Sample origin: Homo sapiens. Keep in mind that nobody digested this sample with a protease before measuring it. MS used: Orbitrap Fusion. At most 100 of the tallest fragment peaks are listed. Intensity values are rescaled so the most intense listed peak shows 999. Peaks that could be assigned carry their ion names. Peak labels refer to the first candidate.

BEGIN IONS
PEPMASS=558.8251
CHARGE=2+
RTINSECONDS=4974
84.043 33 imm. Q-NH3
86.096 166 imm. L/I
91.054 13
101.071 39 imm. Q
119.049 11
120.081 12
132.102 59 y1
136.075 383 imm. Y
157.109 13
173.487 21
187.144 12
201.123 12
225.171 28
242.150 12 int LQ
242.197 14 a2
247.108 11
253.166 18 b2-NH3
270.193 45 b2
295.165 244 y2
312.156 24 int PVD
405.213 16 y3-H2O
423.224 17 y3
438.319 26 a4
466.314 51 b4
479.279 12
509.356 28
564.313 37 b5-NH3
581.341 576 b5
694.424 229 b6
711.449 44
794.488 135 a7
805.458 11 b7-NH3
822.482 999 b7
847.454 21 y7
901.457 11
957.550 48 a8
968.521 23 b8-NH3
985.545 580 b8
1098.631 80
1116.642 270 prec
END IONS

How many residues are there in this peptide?
9 residues in total.

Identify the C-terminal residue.
That is leucine or isoleucine (L/I).

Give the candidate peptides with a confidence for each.
RLPVDLQYL 99%

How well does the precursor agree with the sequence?
That is an error of +1.6 ppm, since the calculated m/z is 558.8242.